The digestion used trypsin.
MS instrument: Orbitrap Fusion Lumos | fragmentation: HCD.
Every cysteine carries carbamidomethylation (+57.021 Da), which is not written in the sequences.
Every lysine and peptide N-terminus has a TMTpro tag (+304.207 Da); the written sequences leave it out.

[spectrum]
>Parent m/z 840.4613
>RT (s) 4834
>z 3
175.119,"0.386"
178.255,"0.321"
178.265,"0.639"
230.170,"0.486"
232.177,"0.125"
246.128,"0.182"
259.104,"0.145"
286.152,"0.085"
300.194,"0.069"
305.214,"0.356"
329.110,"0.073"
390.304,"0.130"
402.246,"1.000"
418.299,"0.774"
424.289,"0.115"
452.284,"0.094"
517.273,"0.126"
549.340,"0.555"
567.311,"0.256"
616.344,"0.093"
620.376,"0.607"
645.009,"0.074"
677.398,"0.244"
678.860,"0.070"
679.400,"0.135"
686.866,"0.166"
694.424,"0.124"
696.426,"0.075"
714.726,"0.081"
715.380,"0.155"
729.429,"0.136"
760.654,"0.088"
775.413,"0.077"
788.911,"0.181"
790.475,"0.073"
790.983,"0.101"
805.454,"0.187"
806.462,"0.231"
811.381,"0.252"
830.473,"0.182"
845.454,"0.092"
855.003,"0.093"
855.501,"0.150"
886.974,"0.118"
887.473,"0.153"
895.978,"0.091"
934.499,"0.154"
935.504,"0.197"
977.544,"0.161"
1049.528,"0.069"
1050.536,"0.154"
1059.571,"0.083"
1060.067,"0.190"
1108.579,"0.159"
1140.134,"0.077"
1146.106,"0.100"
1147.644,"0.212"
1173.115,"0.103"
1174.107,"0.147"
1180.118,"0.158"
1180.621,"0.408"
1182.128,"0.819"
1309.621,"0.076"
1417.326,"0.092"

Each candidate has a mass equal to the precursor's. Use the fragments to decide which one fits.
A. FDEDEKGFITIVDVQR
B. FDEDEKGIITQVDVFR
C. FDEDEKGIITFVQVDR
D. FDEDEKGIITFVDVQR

A - FDEDEKGFITIVDVQR. Ion types: b and y; matched: 18 for A, 11 for B, 13 for C and 15 for D.

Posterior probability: 0.99
Interpreted peaks:
y1: 175.119
y3: 402.246
y4: 517.273
y5: 616.344
y6: 729.429
y7: 830.473
y10: 1147.644
y11 2+: 790.475
y12 2+: 855.003
b1: 452.284
b2: 567.311
b4: 811.381
b6 2+: 686.866
b7 2+: 715.380
b8 2+: 788.911
b9 2+: 845.454
b10 2+: 895.978
b13 2+: 1059.571
y2-NH3: 286.152
b10-H2O 2+: 886.974
b10-NH3 2+: 887.473
a1: 424.289
tag ion: 305.214
y11 2+ iso1: 790.983
y12 2+ iso1: 855.501
b13 2+ iso1: 1060.067